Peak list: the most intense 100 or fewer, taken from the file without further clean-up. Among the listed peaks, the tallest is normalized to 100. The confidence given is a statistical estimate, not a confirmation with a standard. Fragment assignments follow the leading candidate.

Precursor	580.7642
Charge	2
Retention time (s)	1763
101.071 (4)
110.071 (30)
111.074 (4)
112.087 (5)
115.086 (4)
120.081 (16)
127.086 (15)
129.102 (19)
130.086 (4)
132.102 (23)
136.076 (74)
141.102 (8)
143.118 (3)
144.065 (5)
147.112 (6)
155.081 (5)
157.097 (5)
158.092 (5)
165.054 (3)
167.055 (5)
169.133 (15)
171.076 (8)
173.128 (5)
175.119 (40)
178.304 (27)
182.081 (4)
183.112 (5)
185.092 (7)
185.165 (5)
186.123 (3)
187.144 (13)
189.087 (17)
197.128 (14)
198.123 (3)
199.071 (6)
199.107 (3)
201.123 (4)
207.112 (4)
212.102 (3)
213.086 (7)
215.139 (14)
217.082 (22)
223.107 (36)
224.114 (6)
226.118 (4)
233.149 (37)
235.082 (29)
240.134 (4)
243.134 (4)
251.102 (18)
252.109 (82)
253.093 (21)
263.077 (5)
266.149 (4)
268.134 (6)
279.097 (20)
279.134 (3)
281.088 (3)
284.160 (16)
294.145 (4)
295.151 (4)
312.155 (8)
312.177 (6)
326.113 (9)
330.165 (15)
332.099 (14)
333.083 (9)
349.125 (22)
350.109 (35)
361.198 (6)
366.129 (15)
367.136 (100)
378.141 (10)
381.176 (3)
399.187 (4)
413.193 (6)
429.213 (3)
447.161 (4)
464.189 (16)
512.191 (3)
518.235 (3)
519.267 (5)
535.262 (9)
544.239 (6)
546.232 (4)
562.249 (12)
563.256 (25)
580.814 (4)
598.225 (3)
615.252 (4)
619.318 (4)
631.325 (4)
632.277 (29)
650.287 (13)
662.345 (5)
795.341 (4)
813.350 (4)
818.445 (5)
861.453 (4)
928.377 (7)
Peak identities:
y(1) +L	132.102
y(2) +T	233.149
b(2) +NH	252.109
b(3) +D	367.136
b(4) +P	464.189
b(5) +V	563.256
b(6) +S	650.287
b(7) +Y	813.350
b(8) +D	928.377
y(2)-H2O	215.139
y(3)-H2O	330.165
b(2)-NH3	235.082
b(3)-H2O	349.125
b(3)-NH3	350.109
b(4)-NH3	447.161
b(5)-NH3	546.232
b(6)-H2O	632.277
b(7)-H2O	795.341
a(2)	224.114
a(5)	535.262
internal PV-CO	169.133
internal DP-CO	185.092
internal DT-CO	189.087
internal PV	197.128
internal DT-H2O	199.071
internal DP	213.086
internal DT	217.082
internal SY-CO	223.107
internal SY	251.102
internal HD	253.093
internal PVS-H2O	266.149
internal YD	279.097
internal PVS	284.160
internal DPV	312.155
internal SYD	366.129
internal DPVS	399.187
internal PVSYD	562.249
immonium H	110.071
immonium Y	136.076
immonium H M+1	111.074
Top hit: NHDPVSYDTL (0.99)
Monoisotopic mass: 1159.5146 Da
Mass error: -0.6 ppm
Share of listed intensity explained: 68%
Bond coverage: 8 of 9
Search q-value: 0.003
From protein: Small nuclear ribonucleoprotein Sm D1 (O3P69_011664, A0AAW0T9E6)
Location: 49-58
Peptide ends: one end was not made by the enzyme
Residues whose order the peaks leave open: N1-H2

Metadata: Sampled organism(s): Scylla paramamosain. enzyme=trypsin. Peptides were fragmented with HCD and the spectra were recorded on Orbitrap Fusion Lumos.